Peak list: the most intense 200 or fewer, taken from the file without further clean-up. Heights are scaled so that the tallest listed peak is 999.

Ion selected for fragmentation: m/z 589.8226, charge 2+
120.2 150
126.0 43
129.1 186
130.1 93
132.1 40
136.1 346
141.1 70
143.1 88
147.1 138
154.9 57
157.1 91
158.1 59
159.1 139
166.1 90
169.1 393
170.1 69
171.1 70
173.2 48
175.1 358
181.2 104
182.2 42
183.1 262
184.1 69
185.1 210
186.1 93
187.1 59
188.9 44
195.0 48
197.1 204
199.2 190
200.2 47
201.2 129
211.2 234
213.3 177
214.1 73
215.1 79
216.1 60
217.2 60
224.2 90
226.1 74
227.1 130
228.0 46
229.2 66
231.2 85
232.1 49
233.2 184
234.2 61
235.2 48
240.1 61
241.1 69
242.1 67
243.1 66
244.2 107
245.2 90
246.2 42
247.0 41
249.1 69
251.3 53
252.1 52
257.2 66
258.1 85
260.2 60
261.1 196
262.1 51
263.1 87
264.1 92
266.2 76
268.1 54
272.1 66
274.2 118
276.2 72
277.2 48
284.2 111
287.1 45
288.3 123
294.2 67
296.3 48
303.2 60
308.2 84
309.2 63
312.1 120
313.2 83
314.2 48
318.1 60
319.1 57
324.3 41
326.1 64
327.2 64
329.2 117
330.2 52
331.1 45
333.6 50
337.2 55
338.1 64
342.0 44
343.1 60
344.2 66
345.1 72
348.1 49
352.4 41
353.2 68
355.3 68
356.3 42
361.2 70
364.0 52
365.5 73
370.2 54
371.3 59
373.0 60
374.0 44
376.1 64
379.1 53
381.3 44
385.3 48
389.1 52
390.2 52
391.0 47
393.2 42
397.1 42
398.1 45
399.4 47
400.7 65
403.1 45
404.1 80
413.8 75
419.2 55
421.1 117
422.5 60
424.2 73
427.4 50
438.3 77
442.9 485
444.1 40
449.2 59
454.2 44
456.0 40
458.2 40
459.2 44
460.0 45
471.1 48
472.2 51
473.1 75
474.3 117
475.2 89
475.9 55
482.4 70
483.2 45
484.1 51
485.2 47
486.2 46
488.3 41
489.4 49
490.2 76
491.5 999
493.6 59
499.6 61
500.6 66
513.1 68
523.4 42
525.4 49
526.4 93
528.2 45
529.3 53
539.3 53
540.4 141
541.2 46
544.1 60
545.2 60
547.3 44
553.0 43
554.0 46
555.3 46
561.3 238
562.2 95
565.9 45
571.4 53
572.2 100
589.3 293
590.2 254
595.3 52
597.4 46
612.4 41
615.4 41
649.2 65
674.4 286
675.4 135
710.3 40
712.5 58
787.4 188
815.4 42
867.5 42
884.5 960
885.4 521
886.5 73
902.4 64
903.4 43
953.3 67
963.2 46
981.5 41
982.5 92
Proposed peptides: {"VPPLIAS(ph)FVR": "confident"}
Chemical formula: C53H88N13O15P; Calculated mass: 1177.6260 Da; Matched intensity: 28%; Cleavages seen: 6 of 9; Source protein: Glutathione S-transferase omega-1 (Gsto1, O09131); Position in protein: 123-132; Species: Mus musculus
Marked peaks: 491.5 y9-H3PO4++ or y8++ | 884.5 y8-H3PO4 | 442.9 y8-H3PO4++ | 169.1 a2 | 175.1 y1 | 674.4 y6-H3PO4 | 561.3 y5-H3PO4 | 197.1 b2 | 787.4 y7-H3PO4 | 120.2 imm. F | 540.4 y9++ | 675.4 y6-H3PO4 iso1 | 274.2 y2 | 421.1 y3 | 562.2 y5-H3PO4 iso1 | 982.5 y8 | 157.1 y1-H2O | 490.2 y4-H3PO4 | 294.2 b3

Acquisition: Organism of origin: Mus musculus. The spectra were recorded on Orbitrap Fusion Lumos. Fragment masses are of low resolution, good to about 0.5 m/z.